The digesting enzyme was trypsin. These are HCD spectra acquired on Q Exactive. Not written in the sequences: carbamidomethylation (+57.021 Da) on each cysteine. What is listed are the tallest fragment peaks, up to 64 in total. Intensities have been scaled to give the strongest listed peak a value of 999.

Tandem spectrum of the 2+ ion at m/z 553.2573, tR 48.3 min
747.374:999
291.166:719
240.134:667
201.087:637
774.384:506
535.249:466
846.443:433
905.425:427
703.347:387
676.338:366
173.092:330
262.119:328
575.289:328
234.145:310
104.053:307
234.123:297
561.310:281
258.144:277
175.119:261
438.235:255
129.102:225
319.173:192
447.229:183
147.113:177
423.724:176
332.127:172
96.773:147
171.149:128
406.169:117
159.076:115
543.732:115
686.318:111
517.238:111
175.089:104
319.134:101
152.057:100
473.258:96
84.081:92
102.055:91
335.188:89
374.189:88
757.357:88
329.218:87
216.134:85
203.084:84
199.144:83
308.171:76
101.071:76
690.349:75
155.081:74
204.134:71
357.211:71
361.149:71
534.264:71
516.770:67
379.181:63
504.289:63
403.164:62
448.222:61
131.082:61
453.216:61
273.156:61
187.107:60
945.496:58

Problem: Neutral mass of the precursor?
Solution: 1104.500 Da, calculated as (m/z − 1.00728) × 2.

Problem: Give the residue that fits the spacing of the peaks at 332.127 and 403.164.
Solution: Measured gap 71.037 versus residue mass 71.037: a match to alanine (A).

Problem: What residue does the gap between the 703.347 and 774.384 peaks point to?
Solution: Measured gap 71.037 versus residue mass 71.037: a match to alanine (A).

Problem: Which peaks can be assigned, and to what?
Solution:
175.119 y1
319.173 y3
447.229 y4
575.289 y5
703.347 y6
774.384 y7
905.425 y8
453.216 y8²⁺
201.087 b2
332.127 b3
403.164 b4
686.318 y6-NH3
757.357 y7-NH3
379.181 y7-NH3²⁺
173.092 a2
101.071 imm. Q
102.055 imm. E
104.053 imm. M

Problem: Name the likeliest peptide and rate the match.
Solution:
1) AEMAQQQGSR (confidence 0.99)

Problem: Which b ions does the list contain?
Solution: b2, b3 and b4.

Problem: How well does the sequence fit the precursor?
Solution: By calculation the m/z is 553.2564, which means an error of +1.7 ppm.

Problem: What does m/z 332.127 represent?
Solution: At m/z 332.127: b3, corresponding to the first 3 residues (AEM), charge 1+.

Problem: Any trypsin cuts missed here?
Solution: Missed sites: 0.